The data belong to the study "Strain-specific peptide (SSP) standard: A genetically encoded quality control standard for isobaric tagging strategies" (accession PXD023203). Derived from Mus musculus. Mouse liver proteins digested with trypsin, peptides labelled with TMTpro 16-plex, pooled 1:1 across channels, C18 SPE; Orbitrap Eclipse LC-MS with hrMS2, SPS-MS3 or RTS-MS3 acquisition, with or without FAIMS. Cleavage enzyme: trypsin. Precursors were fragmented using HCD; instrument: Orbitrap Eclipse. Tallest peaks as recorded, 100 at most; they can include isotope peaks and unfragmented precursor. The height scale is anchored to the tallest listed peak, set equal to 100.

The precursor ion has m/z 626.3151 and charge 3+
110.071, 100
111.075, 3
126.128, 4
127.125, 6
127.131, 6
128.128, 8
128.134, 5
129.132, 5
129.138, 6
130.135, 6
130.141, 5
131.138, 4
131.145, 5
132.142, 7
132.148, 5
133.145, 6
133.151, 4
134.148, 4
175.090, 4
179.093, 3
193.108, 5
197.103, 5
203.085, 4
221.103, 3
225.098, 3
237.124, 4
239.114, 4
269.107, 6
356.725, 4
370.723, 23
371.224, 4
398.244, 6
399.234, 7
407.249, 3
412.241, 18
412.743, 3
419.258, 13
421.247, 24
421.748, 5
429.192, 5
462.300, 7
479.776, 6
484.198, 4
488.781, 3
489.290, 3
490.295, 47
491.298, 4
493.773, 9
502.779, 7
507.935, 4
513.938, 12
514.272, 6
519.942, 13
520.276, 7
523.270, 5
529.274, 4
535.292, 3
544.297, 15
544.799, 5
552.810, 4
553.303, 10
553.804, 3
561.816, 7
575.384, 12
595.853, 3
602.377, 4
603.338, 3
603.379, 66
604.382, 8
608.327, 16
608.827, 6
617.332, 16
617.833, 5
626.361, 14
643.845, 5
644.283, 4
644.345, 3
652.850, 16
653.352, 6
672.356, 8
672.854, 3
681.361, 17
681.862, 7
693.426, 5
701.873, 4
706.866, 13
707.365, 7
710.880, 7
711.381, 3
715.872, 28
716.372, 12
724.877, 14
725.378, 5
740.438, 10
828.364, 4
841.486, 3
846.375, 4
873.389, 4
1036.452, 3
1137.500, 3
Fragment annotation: immonium H at 110.071; immonium H 13C at 111.075; reporter ion at 126.128; reporter ion at 127.125; reporter ion at 127.131; reporter ion at 128.128; reporter ion at 128.134; reporter ion at 129.132; reporter ion at 129.138; reporter ion at 130.135; reporter ion at 130.141; reporter ion at 131.138; reporter ion at 131.145; reporter ion at 132.142; reporter ion at 132.148; reporter ion at 133.145; reporter ion at 133.151; reporter ion at 134.148; internal-MA-CO at 175.090; internal-SH-CO at 197.103; internal-MA at 203.085; internal-HT-H2O at 221.103; internal-SH at 225.098; internal-HT at 239.114; internal-HM at 269.107; b(4)++ at 370.723; b(4)++ 13C at 371.224; b(5)-H2O++ at 412.241; b(5)-H2O++ 13C at 412.743; b(1) at 419.258; b(5)++ at 421.247; b(5)++ 13C at 421.748; y(4) at 429.192; a(2) at 462.300; b(2) at 490.295; b(2) 13C at 491.298; b(6)-H2O++ at 493.773; b(6)++ at 502.779; b(7)-H2O++ at 544.297; b(7)-H2O++ 13C at 544.799; b(7)++ at 553.303; b(7)++ 13C at 553.804; a(3) at 575.384; b(3) at 603.379; b(3) 13C at 604.382; b(8)-H2O++ at 608.327; b(8)-H2O++ 13C at 608.827; b(8)++ at 617.332; b(8)++ 13C at 617.833; b(9)-H2O++ at 643.845; y(7) at 644.283; b(9)-H2O++ 13C at 644.345; b(9)++ at 652.850; b(9)++ 13C at 653.352; b(10)-H2O++ at 672.356; b(10)-H2O++ 13C at 672.854; b(10)++ at 681.361; b(10)++ 13C at 681.862; b(11)-H2O++ at 715.872; b(11)-H2O++ 13C at 716.372; b(11)++ at 724.877; b(11)++ 13C at 725.378; b(4) at 740.438; b(5) at 841.486; y(9) at 873.389; y(10) at 1036.452; y(11) at 1137.500
First choice: (tmtpro)-NAIHTYTQAGSHMAA
Estimated confidence: 99%
Molecular formula: C74[13C]7H126N22[15N]2O25S; Theoretical neutral mass: 1875.9222 Da; Precursor error: +0.7 ppm; Cleavages seen: 11 of 14; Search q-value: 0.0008; Protein match: Catalase (Cat, P24270); Protein positions: 507-521; Residues whose order the peaks leave open: H12-A15